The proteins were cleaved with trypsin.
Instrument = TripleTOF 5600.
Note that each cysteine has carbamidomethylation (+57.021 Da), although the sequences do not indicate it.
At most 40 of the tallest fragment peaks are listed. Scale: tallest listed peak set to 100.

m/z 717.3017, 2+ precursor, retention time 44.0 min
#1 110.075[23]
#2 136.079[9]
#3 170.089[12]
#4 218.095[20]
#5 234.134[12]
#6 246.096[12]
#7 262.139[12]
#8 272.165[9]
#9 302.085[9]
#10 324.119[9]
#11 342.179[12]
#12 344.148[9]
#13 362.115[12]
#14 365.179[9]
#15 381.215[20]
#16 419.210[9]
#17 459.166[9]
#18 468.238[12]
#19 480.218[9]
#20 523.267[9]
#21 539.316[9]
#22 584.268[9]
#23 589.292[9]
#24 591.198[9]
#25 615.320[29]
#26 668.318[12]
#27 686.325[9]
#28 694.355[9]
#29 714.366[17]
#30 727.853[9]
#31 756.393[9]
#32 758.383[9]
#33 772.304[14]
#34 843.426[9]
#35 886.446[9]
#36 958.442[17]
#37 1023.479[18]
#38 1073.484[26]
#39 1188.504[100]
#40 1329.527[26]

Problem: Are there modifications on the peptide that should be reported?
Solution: No reportable modification.

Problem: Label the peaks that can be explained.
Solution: 381.215: y3; 468.238: y4; 615.320: y5; 843.426: y7; 958.442: y8; 1073.484: y9; 1188.504: y10; 218.095: a2; 344.148: int. DEV; 136.079: Y immonium

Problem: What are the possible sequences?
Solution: NMDDDEVFSYAK [fairly high, 90%]

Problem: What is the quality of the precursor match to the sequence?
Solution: Calc. m/z 717.2981, error +5.0 ppm.

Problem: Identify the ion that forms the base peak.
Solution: That peak, m/z 1188.504, is y10: the last 10 residues (DDDEVFSYAK), charge 1+.

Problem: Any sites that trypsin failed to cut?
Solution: Missed cleavages: none.

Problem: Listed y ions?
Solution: y3, y4, y5, y7, y8, y9 and y10.